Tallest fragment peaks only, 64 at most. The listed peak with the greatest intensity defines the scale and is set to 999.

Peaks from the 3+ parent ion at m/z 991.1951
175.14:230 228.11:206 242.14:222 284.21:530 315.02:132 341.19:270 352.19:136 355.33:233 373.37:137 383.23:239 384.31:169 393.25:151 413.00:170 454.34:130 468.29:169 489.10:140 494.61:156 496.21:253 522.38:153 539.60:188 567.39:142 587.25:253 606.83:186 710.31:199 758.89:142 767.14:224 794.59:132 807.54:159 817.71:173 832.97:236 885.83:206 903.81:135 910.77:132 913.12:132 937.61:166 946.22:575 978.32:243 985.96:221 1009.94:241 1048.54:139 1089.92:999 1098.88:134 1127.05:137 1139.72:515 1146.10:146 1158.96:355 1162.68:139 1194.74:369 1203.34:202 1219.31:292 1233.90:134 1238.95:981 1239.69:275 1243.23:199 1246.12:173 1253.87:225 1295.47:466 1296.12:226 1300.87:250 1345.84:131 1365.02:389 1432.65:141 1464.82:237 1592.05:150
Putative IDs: {"LGLVLAQVGETADIKVSDDEVNQALFAR": "very likely"}
Modifications: none; Chemical formula: C130H215N35O44; Error: -0.9 ppm; Explained intensity: 38%; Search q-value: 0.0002; Protein match: Trigger factor (tig, A9W5F4); Position in protein: 363-390; Observed mass: 2970.563 Da; Order not fixed by the main ion series: L1-L3, Q7-V8, G9-T11, D13-D18, D19-A24, F26-A27
Fragment assignments:
175.14  y1
393.25  y3
1162.68  y10
910.77  y16^2+
946.22  y17^2+
1089.92  y20^2+
1203.34  y22^2+
1238.95  y23^2+
1295.47  y24^2+
284.21  b3
383.23  b4
496.21  b5
567.39  b6
794.59  b8
1233.90  b24^2+
228.11  y2-18
1239.69  a13

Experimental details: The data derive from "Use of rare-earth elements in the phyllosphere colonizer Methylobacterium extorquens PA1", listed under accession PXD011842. Source organism: Methylorubrum extorquens PA1. Recorded for this sample: strain: PA1; material: bacterial cells. The proteins were cleaved with trypsin. The peptide ions were fragmented by HCD; the mass spectrometer was Orbitrap Fusion. Fragment masses are of low resolution, good to about 0.5 m/z.